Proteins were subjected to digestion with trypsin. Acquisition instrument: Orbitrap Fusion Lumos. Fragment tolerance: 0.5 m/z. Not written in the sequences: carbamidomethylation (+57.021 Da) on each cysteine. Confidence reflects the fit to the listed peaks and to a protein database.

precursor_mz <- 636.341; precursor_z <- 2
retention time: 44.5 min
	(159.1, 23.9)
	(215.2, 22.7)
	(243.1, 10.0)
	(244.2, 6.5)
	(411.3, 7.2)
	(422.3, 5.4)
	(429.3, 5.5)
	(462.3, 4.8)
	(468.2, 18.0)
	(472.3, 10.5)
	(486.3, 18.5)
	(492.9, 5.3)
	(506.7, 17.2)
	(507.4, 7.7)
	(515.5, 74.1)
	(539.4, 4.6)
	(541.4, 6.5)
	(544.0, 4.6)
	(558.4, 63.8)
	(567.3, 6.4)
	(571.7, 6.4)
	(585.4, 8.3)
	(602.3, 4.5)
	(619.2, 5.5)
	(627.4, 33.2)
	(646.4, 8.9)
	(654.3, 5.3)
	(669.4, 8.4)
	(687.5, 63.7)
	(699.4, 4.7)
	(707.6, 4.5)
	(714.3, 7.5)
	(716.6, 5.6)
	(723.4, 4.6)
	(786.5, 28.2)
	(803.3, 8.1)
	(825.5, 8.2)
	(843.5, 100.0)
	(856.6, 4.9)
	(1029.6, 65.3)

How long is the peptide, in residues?
The peptide has 11 residues.

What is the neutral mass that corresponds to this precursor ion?
The m/z less the proton mass (1.00728), all multiplied by 2, is 1270.667 Da.

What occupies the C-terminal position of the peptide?
Lysine, K.

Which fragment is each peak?
558.4 -> y_5, 687.5 -> y_6, 786.5 -> y_7, 843.5 -> y_8, 422.3 -> y_8^2, 1029.6 -> y_9, 515.5 -> y_9^2, 243.1 -> b_2, 429.3 -> b_3, 486.3 -> b_4, 585.4 -> b_5, 714.3 -> b_6, 541.4 -> y_5-NH3, 669.4 -> y_6-H2O, 825.5 -> y_8-H2O, 411.3 -> b_3-H2O, 468.2 -> b_4-H2O, 567.3 -> b_5-H2O, 215.2 -> a_2, 627.4 -> p-H2O^2, 159.1 -> immonium W

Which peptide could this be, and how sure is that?
EIWGVEPSRAK
Probability: 0.99

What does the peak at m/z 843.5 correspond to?
mz=843.5; ion=y_8; description=the last 8 residues (GVEPSRAK), charge 1+

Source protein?
Alpha-1,4 glucan phosphorylase (PYGM, A0A6J0UG01), residues 824 to 834.

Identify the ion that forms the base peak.
m/z: 843.5 | Ion: y_8 | Description: the last 8 residues (GVEPSRAK), charge 1+

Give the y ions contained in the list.
y5, y6, y7, y8 and y9.